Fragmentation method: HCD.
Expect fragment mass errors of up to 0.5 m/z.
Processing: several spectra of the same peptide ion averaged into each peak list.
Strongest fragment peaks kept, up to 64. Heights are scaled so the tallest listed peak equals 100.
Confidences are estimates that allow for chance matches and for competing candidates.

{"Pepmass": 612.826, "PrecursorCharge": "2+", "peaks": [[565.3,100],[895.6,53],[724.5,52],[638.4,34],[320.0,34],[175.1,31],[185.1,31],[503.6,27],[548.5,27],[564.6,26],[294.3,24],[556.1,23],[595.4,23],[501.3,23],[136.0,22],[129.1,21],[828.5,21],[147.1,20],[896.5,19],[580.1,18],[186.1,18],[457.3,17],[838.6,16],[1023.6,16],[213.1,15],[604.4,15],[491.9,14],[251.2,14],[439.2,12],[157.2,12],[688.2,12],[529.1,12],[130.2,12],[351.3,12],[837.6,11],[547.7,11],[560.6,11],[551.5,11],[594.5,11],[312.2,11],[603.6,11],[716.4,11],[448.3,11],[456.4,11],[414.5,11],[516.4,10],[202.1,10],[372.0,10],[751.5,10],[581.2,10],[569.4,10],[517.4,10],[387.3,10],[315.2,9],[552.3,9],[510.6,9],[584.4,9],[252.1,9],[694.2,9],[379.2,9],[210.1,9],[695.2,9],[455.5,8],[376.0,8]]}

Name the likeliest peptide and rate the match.
NSQGSIHNLVR
Estimated confidence: confident

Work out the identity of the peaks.
  175.1 y1
  501.3 y4
  638.4 y5
  320.0 y5^2
  751.5 y6
  838.6 y7
  895.6 y8
  448.3 y8^2
  1023.6 y9
  556.1 y10^2
  202.1 b2
  724.5 b7
  157.2 y1-H2O
  185.1 b2-NH3
  312.2 b3-H2O
  569.4 b6-H2O
  387.3 y3 or b4
  896.5 y8 isotope

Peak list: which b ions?
b2 and b7.

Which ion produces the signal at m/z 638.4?
At m/z 638.4: y5, corresponding to the last 5 residues (HNLVR), charge 1+.